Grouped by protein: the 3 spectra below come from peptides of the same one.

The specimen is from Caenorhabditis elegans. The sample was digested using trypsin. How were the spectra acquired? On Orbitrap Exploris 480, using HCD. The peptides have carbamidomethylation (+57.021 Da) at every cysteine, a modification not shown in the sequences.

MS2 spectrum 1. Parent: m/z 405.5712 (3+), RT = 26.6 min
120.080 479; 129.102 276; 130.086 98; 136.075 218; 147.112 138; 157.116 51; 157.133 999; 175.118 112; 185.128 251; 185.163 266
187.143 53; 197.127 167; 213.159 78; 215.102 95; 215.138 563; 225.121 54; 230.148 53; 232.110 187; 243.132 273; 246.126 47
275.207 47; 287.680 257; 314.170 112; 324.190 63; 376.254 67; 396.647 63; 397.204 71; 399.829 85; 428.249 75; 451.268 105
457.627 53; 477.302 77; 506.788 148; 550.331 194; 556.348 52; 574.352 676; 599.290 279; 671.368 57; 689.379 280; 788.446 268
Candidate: ALEIVDPTTKK
Estimated confidence: almost certain, 99%
Peak labels:
120.080 479 ?; 129.102 276 y_1-H2O; 130.086 98 y_1-NH3; 136.075 218 ?; 147.112 138 y_1; 157.116 51 ?; 157.133 999 a_2; 175.118 112 ?; 185.128 251 b_2; 185.163 266 IV-CO internal
187.143 53 ?; 197.127 167 ?; 213.159 78 IV internal; 215.102 95 VD internal; 215.138 563 LE-CO internal; 225.121 54 LE-H2O internal; 230.148 53 y_4-H2O(2+); 232.110 187 ?; 243.132 273 LE internal; 246.126 47 ?
275.207 47 y_2; 287.680 257 y_5(2+); 314.170 112 b_3; 324.190 63 ?; 376.254 67 y_3; 396.647 63 ?; 397.204 71 ?; 399.829 85 ?; 428.249 75 PTTK internal; 451.268 105 y_8(2+)
457.627 53 ?; 477.302 77 y_4; 506.788 148 y_9-H2O(2+); 550.331 194 ?; 556.348 52 y_5-H2O; 574.352 676 y_5; 599.290 279 ?; 671.368 57 y_6-H2O; 689.379 280 y_6; 788.446 268 y_7

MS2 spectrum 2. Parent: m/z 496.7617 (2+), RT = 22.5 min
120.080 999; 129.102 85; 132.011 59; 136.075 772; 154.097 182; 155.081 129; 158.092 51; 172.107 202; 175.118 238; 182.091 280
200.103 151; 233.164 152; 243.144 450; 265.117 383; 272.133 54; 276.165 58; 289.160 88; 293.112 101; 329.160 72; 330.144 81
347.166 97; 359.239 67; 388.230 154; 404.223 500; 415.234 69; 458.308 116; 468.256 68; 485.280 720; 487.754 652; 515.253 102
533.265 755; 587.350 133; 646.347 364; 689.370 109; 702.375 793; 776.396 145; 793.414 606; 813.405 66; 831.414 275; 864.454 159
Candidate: QAFIEGATR
Estimated confidence: almost certain, 99%
Peak labels:
120.080 999 Imm-F; 129.102 85 ?; 132.011 59 ?; 136.075 772 ?; 154.097 182 ?; 155.081 129 ?; 158.092 51 y_1-NH3; 172.107 202 a_2; 175.118 238 y_1; 182.091 280 b_2-H2O
200.103 151 b_2; 233.164 152 ?; 243.144 450 ?; 265.117 383 ?; 272.133 54 ?; 276.165 58 y_2; 289.160 88 ?; 293.112 101 ?; 329.160 72 b_3-H2O; 330.144 81 b_3-NH3
347.166 97 b_3; 359.239 67 ?; 388.230 154 ?; 404.223 500 y_4; 415.234 69 ?; 458.308 116 ?; 468.256 68 ?; 485.280 720 ?; 487.754 652 precursor-H2O(2+); 515.253 102 y_5-H2O
533.265 755 y_5; 587.350 133 ?; 646.347 364 y_6; 689.370 109 ?; 702.375 793 ?; 776.396 145 y_7-NH3; 793.414 606 y_7; 813.405 66 ?; 831.414 275 ?; 864.454 159 y_8

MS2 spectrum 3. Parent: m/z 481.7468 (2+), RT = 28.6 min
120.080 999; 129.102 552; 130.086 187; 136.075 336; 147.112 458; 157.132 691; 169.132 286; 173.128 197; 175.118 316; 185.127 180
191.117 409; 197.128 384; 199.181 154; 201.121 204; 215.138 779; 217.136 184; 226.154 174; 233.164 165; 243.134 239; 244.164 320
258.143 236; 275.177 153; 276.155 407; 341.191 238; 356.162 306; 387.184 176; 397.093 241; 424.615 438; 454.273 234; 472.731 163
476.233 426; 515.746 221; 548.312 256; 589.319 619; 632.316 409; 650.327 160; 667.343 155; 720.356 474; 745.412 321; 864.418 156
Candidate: ELMLAEEK
Estimated confidence: almost certain, 98%
Peak labels:
120.080 999 ?; 129.102 552 y_1-H2O; 130.086 187 y_1-NH3; 136.075 336 ?; 147.112 458 y_1; 157.132 691 ?; 169.132 286 ?; 173.128 197 ?; 175.118 316 ?; 185.127 180 ?
191.117 409 ?; 197.128 384 ?; 199.181 154 ?; 201.121 204 ?; 215.138 779 a_2; 217.136 184 ?; 226.154 174 ?; 233.164 165 ?; 243.134 239 b_2; 244.164 320 ?
258.143 236 y_2-H2O; 275.177 153 ?; 276.155 407 y_2; 341.191 238 ?; 356.162 306 b_3-H2O; 387.184 176 y_3-H2O; 397.093 241 ?; 424.615 438 ?; 454.273 234 ?; 472.731 163 ?
476.233 426 y_4; 515.746 221 ?; 548.312 256 ?; 589.319 619 y_5; 632.316 409 ?; 650.327 160 ?; 667.343 155 ?; 720.356 474 y_6; 745.412 321 ?; 864.418 156 ?

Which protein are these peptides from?
MIF4G domain-containing protein (ifg-1, A0A486WX07).

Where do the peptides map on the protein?
ALEIVDPTTKK (145-155), ELMLAEEK (634-641), QAFIEGATR (1027-1035).

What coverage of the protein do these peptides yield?
28 of 1160 residues; coverage 2%.